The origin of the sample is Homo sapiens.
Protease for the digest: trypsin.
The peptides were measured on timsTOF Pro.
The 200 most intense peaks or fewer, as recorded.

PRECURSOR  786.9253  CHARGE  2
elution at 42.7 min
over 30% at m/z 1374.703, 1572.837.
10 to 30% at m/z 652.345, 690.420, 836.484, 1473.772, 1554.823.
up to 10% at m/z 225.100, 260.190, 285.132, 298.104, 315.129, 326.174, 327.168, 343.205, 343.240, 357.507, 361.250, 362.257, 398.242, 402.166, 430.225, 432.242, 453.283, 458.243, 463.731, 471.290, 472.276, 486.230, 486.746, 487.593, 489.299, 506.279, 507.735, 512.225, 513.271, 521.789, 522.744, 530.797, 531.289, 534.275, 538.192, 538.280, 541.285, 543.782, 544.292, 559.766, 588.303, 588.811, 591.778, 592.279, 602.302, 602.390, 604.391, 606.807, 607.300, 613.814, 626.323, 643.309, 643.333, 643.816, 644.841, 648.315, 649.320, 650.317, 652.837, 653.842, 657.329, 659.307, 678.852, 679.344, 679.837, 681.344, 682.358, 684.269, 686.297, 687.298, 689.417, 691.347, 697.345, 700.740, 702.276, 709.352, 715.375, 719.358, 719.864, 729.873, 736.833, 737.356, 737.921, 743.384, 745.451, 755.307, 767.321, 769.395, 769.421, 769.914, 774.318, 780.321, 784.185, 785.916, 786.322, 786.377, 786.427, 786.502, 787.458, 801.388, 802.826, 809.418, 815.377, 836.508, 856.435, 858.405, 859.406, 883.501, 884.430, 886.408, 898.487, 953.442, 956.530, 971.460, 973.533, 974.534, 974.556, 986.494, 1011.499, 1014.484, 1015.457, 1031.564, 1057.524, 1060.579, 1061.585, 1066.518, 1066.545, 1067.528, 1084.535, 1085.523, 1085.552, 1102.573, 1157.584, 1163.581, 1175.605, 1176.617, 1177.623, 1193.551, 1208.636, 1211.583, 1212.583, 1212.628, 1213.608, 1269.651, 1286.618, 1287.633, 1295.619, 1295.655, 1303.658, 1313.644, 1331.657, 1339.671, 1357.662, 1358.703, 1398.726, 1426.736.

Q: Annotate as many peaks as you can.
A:
* 361.25 = y3 +TIK
* 489.30 = y4 +Q
* 602.39 = y5 +I
* 689.42 = y6 +S
* 836.48 = y7 +F
* 973.53 = y8 +H
* 1060.58 = y9 +S
* 530.80 = y9++
* 1175.61 = y10 +D
* 588.30 = y10++
* 1303.66 = y11 +Q
* 652.35 = y11++
* 1374.70 = y12 +A
* 1473.77 = y13 +V
* 398.24 = b4
* 513.27 = b5 +D
* 737.36 = b7 +SH
* 884.43 = b8 +F
* 971.46 = b9 +S
* 486.23 = b9++
* 1084.54 = b10 +I
* 1212.58 = b11 +Q
* 606.81 = b11++
* 1313.64 = b12 +T
* 657.33 = b12++
* 1426.74 = b13 +I
* 343.24 = y3-H2O
* 471.29 = y4-H2O
* 472.28 = y4-NH3
* 956.53 = y8-NH3
* 521.79 = y9-H2O++
* 1157.58 = y10-H2O
* 1286.62 = y11-NH3
* 643.33 = y11-H2O++
* 643.82 = y11-NH3++
* 1357.66 = y12-NH3
* 678.85 = y12-H2O++
* 679.34 = y12-NH3++
* 719.36 = b7-H2O
* 953.44 = b9-H2O
* 1066.55 = b10-H2O
* 1295.62 = b12-H2O
* 648.32 = b12-H2O++
* 856.44 = a8
* 1572.84 = prec
* 225.10 = int(SH)
* 315.13 = int(AQD)
* 588.81 = y10++ 13C
* 974.53 = y8 13C
* 1061.59 = y9 13C
* 1176.62 = y10 13C
* 1177.62 = y10 13C2

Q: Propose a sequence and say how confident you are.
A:
1. VVAQDSHFSIQTIK (99%)

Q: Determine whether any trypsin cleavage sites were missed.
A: No.

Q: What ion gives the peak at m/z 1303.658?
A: m/z 1303.658 is identified as y11, representing the last 11 residues (QDSHFSIQTIK), charge 1+.

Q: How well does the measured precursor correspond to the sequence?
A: Referenced to the computed m/z of 786.9227, the error is +3.4 ppm.

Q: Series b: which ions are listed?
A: b4, b5, b7, b8, b9, b10, b11, b12 and b13.